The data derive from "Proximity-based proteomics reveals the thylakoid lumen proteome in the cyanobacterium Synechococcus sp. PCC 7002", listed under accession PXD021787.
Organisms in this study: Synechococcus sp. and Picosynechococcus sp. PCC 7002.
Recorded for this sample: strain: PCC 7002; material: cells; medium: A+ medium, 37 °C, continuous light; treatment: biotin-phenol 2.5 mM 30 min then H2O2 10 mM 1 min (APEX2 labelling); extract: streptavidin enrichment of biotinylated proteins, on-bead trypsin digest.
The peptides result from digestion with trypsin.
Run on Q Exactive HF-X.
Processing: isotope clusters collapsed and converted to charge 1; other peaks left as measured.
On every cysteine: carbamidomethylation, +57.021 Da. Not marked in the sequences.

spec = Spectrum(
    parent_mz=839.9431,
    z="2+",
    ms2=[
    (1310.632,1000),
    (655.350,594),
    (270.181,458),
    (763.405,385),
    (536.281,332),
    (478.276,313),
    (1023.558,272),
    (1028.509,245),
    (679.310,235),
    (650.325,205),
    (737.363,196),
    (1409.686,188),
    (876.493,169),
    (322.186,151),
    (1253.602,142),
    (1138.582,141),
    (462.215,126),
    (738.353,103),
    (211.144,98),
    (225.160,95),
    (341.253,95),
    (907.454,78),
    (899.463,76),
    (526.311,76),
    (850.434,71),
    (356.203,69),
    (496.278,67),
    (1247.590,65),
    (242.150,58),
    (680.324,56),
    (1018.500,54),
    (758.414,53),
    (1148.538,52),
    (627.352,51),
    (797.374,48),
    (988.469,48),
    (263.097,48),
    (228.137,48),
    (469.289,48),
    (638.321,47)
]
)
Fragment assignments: y4 at 536.28; y5 +N at 650.33; y6 +L at 763.41; y7 +I at 876.49; y8 +F at 1023.56; y9 +D at 1138.58; y10 +D at 1253.60; y11 +G at 1310.63; y12 +V at 1409.69; b3 +VGL at 270.18; b7-H2O at 638.32
Proposed sequence: VGLVGDDFILNPTYR, probability 99%
Modified residues: none
Elemental formula: C77H119N19O23
Calculated monoisotopic mass: 1677.8726 Da
Mass error: -0.6 ppm
Intensity explained: 50%
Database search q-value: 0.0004
Protein match: Polyribonucleotide nucleotidyltransferase (pnp, B1XJU0)
Residues: 152-166
Residues the ladder does not order: V1-L3, P12-R15